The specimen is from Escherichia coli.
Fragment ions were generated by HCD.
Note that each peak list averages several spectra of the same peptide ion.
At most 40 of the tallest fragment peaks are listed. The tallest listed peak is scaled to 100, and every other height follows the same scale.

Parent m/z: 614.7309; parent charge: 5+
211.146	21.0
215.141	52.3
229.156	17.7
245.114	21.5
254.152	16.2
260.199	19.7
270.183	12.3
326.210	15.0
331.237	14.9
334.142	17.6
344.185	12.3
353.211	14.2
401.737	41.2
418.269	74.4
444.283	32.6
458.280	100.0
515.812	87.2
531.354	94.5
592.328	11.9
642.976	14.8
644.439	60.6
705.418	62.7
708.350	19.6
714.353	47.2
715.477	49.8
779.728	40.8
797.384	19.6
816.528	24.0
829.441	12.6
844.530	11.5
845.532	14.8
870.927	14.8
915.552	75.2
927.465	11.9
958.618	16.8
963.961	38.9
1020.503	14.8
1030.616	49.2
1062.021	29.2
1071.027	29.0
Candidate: TLGEFIVEKQHEFSHATGELTALLSAIK (90%)
Formula: C139H221N35O43
Monoisotopic mass: 3068.6183 Da
Intensity explained: 41%
Backbone bonds with an ion: 10 of 27
Taxon: Escherichia coli
Residues the ladder does not order: T1-L2, G3-A16, T17-E19, I27-K28
What each peak is:
211.146	21.0 (?)
215.141	52.3 (b2)
229.156	17.7 (?)
245.114	21.5 (?)
254.152	16.2 (b3-18)
260.199	19.7 (y2)
270.183	12.3 (?)
326.210	15.0 (?)
331.237	14.9 (y3)
334.142	17.6 (internal-GEF)
344.185	12.3 (internal-ELT)
353.211	14.2 (?)
401.737	41.2 (?)
418.269	74.4 (y4)
444.283	32.6 (?)
458.280	100.0 (?)
515.812	87.2 (?)
531.354	94.5 (y5)
592.328	11.9 (?)
642.976	14.8 (?)
644.439	60.6 (y6)
705.418	62.7 (?)
708.350	19.6 (?)
714.353	47.2 (b19^3)
715.477	49.8 (y7)
779.728	40.8 (?)
797.384	19.6 (?)
816.528	24.0 (y8)
829.441	12.6 (?)
844.530	11.5 (?)
845.532	14.8 (?)
870.927	14.8 (?)
915.552	75.2 (?)
927.465	11.9 (b16^2)
958.618	16.8 (?)
963.961	38.9 (?)
1020.503	14.8 (?)
1030.616	49.2 (?)
1062.021	29.2 (b19-18^2)
1071.027	29.0 (b19^2)